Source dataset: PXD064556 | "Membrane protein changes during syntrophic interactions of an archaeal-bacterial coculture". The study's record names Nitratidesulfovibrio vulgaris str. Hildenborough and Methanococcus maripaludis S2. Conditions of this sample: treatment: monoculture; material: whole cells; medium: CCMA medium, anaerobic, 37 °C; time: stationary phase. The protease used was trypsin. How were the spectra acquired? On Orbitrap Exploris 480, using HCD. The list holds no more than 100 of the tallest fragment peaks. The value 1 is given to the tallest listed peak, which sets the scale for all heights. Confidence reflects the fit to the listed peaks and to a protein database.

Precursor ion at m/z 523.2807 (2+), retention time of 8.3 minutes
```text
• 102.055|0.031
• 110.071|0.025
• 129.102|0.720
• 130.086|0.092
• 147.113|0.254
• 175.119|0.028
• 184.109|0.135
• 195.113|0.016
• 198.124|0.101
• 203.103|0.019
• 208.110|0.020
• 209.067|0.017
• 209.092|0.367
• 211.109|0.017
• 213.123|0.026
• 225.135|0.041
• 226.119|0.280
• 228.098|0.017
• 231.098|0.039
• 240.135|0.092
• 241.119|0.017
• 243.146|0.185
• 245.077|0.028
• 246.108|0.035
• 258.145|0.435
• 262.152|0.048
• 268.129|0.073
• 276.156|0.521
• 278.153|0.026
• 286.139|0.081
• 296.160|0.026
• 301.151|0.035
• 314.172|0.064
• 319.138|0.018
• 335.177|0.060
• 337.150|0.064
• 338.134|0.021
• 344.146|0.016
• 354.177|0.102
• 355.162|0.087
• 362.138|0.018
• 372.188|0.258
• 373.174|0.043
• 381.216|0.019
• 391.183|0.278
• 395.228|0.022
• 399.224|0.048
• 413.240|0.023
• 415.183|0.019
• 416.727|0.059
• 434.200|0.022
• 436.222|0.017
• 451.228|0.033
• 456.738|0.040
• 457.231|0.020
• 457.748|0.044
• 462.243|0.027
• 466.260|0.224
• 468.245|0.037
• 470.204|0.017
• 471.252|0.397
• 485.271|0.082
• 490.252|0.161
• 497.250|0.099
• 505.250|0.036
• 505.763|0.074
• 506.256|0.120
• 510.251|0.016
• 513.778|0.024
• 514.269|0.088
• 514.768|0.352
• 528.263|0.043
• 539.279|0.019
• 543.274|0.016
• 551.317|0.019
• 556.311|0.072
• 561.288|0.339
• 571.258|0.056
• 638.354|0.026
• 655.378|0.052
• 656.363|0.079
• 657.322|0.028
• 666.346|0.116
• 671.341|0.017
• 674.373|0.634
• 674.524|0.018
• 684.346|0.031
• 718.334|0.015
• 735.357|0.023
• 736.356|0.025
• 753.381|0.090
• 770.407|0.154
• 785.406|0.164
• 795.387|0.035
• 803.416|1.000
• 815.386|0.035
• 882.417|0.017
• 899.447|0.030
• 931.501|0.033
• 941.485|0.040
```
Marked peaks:
mz,ion
102.055,immonium E
129.102,y1-H2O
130.086,y1-NH3
147.113,y1
225.135,b2-H2O
226.119,b2-NH3
243.146,b2
245.077,int(DE)
258.145,y2-H2O
276.156,y2
286.139,int(AVD)
296.160,int(ELA-H2O)
314.172,int(ELA)
344.146,int(VDE)
354.177,b3-H2O
355.162,b3-NH3
372.188,b3
373.174,y3-H2O
391.183,y3
399.224,int(LAVD)
413.240,int(ELAV)
415.183,int(AVDE)
457.748,y8-NH3 2+
466.260,y8 2+
468.245,b4-NH3
485.271,b4
490.252,y4
514.768,p-NH3 2+
539.279,b5-NH3
543.274,y5-H2O
556.311,b5
561.288,y5
638.354,b6-NH3
655.378,b6
656.363,y6-H2O
674.373,y6
753.381,b7-NH3
770.407,b7
785.406,y7-H2O
803.416,y7
882.417,b8-NH3
899.447,b8
Best match: NKELAVDEK (confidence 0.99)
PTMs: none; Molecular formula: C44H76N12O17; Calculated mass: 1044.5451 Da; Error: +1.6 ppm; Matched intensity: 71%; Bonds covered: 8 of 8; Protein match: Phosphoribosylamine--glycine ligase (purD, Q6M079); Protein positions: 356-364; Protein's organism: Methanococcus maripaludis; Residues whose order the peaks leave open: none
Apparently also in the isolation window: TEMLHGDSR, charge 2, m/z 523.24; its peaks: y1 175.119, b2 231.098, y2 262.152, b3 362.138, y4 434.200, y5 571.258, y6 684.346, y7 815.386